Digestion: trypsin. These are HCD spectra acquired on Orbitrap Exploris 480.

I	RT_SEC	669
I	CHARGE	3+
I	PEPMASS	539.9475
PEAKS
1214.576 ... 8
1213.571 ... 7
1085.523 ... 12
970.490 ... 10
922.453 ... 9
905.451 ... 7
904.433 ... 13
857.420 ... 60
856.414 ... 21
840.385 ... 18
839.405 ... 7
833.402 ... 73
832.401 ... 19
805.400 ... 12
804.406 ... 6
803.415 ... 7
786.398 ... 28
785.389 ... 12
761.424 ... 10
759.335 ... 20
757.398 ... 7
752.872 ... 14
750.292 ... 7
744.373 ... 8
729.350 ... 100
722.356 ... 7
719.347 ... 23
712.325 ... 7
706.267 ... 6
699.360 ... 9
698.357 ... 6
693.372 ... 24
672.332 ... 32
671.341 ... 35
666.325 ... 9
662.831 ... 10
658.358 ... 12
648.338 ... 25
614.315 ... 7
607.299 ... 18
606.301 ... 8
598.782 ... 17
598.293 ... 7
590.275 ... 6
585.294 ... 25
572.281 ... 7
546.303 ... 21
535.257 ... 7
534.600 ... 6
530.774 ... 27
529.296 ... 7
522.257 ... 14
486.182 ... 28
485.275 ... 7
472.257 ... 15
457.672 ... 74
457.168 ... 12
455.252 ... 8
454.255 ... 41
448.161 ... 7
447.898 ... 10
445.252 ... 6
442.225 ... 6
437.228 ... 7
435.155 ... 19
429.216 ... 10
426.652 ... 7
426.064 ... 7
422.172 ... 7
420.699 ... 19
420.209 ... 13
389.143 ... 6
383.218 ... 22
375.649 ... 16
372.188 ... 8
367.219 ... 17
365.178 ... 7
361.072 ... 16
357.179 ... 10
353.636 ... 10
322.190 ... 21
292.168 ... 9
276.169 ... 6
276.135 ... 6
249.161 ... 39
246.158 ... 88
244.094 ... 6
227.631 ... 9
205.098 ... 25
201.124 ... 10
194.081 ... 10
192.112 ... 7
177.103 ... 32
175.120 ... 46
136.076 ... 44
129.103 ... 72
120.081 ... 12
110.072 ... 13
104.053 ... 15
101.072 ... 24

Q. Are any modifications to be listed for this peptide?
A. No reportable modification.

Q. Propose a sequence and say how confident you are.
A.
1. LYKQDIQGSMAHAR - firm

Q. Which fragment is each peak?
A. 101.07 imm(Q); 104.05 imm(M); 110.07 imm(H); 136.08 imm(Y); 175.12 y1; 192.11 y3 2+; 227.63 y4 2+; 244.09 int. QD; 246.16 y2; 249.16 a2; 292.17 int. YK; 357.18 int. QDI; 365.18 y7 2+; 372.19 int. KQD; 383.22 y3; 420.70 y8-NH3 2+; 437.23 y4-NH3; 447.90 y12 3+; 454.26 y4; 485.28 int. KQDI; 535.26 int. YKQD; 585.29 y5; 598.29 y11-H2O 2+; 598.78 y11-NH3 2+; 607.30 y11 2+; 648.34 b5; 662.83 y12-NH3 2+; 671.34 y12 2+; 672.33 y6; 712.33 y7-NH3; 722.36 b13 2+; 729.35 y7; 752.87 y13 2+; 761.42 b6; 839.41 y8-H2O; 840.39 y8-NH3; 970.49 y9; 1085.52 y10; 1213.57 y11; 1214.58 y11 isotope